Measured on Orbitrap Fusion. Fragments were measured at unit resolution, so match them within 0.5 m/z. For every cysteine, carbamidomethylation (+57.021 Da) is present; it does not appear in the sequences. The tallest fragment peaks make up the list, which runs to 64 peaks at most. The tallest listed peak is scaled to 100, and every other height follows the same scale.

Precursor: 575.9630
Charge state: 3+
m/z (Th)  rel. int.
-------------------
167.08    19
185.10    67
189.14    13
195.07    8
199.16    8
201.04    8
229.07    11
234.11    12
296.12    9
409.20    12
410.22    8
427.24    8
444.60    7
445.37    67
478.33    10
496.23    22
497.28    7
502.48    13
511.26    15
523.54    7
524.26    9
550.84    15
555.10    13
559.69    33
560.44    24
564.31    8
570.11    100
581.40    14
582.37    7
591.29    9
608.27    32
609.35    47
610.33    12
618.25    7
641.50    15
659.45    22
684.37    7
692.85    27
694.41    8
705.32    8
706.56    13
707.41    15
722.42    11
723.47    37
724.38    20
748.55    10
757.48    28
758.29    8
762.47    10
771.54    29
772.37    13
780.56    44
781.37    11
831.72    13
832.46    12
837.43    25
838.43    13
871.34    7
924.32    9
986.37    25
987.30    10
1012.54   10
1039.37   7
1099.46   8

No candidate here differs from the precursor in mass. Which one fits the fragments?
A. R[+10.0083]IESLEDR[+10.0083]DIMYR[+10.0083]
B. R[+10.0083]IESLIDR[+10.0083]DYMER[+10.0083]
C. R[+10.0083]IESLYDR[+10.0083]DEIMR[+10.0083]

Select B (R[+10.0083]IESLIDR[+10.0083]DYMER[+10.0083]). Ion matches (b and y): 11 for A, 16 for B and 11 for C.

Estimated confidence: almost certain, 99%
Annotation: 167.08 -> y1-18, 185.10 -> y1, 409.20 -> b3, 427.24 -> y3-18, 445.37 -> y6(2+), 478.33 -> b4-18, 496.23 -> b4, 497.28 -> b4 13C, 502.48 -> b8(2+), 559.69 -> b9(2+) or y8(2+), 570.11 -> p-18(3+), 591.29 -> b5-18 or y4-17, 608.27 -> y4, 609.35 -> b5, 610.33 -> b5 13C, 641.50 -> b10(2+), 659.45 -> y10(2+), 694.41 -> a6, 705.32 -> y5-18, 722.42 -> b6, 723.47 -> y5, 724.38 -> y5 13C, 762.47 -> b12-18(2+), 771.54 -> b12(2+) or y12-18(2+), 780.56 -> y12(2+), 837.43 -> b7, 838.43 -> b7 13C, 871.34 -> y6-18, 986.37 -> y7-18, 987.30 -> y7-18 13C, 1099.46 -> y8-18